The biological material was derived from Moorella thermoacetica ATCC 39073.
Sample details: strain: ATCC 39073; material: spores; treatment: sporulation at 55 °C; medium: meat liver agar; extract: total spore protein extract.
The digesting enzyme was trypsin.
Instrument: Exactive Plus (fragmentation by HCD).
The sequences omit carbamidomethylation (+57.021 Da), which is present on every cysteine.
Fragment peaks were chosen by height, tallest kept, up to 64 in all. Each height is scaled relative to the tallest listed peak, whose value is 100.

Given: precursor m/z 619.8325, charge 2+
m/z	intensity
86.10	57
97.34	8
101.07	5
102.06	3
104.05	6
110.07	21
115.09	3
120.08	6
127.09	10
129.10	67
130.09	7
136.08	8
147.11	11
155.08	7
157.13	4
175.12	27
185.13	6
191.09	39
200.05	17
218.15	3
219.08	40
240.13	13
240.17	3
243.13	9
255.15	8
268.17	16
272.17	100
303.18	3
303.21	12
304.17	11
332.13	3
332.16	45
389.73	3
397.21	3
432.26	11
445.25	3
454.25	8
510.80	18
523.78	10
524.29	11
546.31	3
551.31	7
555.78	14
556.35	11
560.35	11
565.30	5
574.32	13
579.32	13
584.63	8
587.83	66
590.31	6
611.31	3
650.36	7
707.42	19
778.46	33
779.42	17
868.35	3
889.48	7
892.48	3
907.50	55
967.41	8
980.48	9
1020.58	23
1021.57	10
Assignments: 147.11 = y1; 303.21 = y2; 432.26 = y3; 560.35 = y4; 707.42 = y5; 778.46 = y6; 389.73 = y6++; 907.50 = y7; 454.25 = y7++; 1020.58 = y8; 510.80 = y8++; 546.31 = y9++; 219.08 = b2; 332.16 = b3; 129.10 = y1-H2O; 130.09 = y1-NH3; 889.48 = y7-H2O; 445.25 = y7-H2O++; 155.08 = b2-CH4SO; 268.17 = b3-CH4SO; 397.21 = b4-CH4SO; 191.09 = a2; 304.17 = a3; 587.83 = p-CH4SO++; 157.13 = internal-AI-CO; 185.13 = internal-AI; 243.13 = internal-IE; 86.10 = Imm-L/I; 102.06 = Imm-E; 104.05 = Imm-M; 120.08 = Imm-F
Peptide call: M[Oxidation]AIEAFKERK
Confidence in the match: confident
Modifications: oxidation on M1
Theoretical neutral mass: 1237.6489 Da